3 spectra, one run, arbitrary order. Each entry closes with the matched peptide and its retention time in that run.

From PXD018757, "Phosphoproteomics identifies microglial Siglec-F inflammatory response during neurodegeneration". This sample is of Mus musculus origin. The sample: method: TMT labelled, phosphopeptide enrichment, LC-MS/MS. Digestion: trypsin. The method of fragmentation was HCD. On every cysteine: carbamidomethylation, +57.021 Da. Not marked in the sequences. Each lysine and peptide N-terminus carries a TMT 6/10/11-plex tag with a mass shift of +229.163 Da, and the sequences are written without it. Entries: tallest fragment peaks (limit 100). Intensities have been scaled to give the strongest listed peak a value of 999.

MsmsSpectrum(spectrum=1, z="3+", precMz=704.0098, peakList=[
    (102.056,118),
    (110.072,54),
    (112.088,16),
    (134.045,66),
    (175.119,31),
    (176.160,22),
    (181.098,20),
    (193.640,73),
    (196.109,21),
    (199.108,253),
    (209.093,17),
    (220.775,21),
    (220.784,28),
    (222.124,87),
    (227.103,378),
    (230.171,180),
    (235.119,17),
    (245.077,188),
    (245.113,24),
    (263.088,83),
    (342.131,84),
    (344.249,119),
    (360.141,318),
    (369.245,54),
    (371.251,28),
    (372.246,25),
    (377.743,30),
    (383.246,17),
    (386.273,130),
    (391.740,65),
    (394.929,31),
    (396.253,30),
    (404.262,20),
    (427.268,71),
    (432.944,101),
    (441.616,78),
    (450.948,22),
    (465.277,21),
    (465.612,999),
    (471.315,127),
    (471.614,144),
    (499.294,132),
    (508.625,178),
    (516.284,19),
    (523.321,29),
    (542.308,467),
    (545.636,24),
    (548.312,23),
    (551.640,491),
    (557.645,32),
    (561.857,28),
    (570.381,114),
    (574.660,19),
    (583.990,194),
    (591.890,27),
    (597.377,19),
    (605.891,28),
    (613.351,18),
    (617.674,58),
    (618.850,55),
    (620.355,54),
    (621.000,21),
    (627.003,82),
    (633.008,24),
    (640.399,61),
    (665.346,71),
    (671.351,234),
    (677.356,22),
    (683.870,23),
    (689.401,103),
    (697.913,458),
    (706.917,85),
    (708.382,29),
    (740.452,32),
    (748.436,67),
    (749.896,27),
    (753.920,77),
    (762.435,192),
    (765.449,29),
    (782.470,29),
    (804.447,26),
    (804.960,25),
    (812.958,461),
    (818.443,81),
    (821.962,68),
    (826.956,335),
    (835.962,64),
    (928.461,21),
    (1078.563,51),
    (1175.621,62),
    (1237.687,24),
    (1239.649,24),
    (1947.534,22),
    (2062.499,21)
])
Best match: RPGLEKAS(ph)DEEPED
Posterior probability: 99%
Interpreted peaks:
102.056: imm. E
112.088: imm. R-17
134.045: y1
193.640: b1^2+
230.171: intact tag
245.077: y2-18
263.088: y2
342.131: y3-18
360.141: y3
386.273: b1
391.740: b5^2+
523.321: b3-17
561.857: b6-17^2+
597.377: b7-17^2+
605.891: b7^2+
640.399: b8-98^2+
671.351: parent-98^3+
697.913: b9-98^2+
762.435: b10-98^2+
765.449: b5-17
782.470: b5
826.956: b11-98^2+
RT (min): 57.3

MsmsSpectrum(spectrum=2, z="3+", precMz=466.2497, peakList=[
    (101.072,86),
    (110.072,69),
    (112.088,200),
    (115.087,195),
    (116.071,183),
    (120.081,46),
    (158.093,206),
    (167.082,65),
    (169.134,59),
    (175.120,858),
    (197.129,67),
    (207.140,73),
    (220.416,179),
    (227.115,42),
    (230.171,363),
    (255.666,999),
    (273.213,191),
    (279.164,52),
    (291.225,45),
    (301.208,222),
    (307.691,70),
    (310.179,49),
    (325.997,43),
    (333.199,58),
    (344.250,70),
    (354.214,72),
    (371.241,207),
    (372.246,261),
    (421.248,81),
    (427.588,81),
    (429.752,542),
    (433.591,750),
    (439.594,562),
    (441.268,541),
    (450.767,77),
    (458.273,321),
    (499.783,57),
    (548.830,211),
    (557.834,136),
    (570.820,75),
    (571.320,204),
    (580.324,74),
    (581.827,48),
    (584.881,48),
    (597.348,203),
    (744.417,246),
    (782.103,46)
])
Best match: AAS(ph)PFRSPVR
Posterior probability: 99%
Interpreted peaks:
112.088: imm. R-17
120.081: imm. F
158.093: y1-17
169.134: PV-28 internal
175.120: y1
197.129: PV internal
230.171: intact tag
273.213: a1
301.208: b1
307.691: y5^2+
344.250: a2
354.214: y3-17
371.241: y3
372.246: b2
421.248: b6-98^2+
429.752: y7^2+
433.591: parent-98^3+
441.268: b3-98
458.273: y4
499.783: y9-98^2+
597.348: y5-17
744.417: y6-17
RT (min): 54.4

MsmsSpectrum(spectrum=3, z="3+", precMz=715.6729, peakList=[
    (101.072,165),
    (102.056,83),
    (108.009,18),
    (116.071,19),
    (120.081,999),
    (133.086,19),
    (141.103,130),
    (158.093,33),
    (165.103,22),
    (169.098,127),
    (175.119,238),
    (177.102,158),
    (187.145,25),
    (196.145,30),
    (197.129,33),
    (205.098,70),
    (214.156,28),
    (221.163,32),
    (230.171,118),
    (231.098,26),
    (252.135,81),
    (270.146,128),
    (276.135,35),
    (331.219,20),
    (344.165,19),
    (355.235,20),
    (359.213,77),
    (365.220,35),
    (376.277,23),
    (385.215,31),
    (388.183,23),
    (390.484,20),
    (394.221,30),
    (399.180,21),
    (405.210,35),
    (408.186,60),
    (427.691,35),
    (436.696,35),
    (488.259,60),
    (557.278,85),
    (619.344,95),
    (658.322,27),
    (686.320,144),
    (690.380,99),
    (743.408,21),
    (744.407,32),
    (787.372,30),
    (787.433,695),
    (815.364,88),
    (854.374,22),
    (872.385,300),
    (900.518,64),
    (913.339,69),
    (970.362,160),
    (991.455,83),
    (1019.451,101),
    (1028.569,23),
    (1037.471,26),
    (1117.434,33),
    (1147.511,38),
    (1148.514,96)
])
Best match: EES(ph)EEGFQIPATITER
Posterior probability: 99%
Interpreted peaks:
101.072: imm. Q
102.056: imm. E
120.081: imm. F
141.103: PA-28 internal
158.093: y1-17
169.098: PA internal
175.119: y1
177.102: GF-28 internal
205.098: GF internal
230.171: intact tag
231.098: TE internal
252.135: PAT-18 internal
270.146: PAT internal
276.135: FQ internal
331.219: a1
359.213: b1
385.215: y7-18^2+
388.183: y3-17
394.221: y7^2+
405.210: y3
488.259: b2
557.278: b3-98
619.344: y5
686.320: b4-98
690.380: y6
787.433: y7
815.364: b5-98
872.385: b6-98
900.518: y8
913.339: b5
970.362: b6
1019.451: b7-98
1028.569: y9
1117.434: b7
1147.511: b8-98
RT (min): 114.6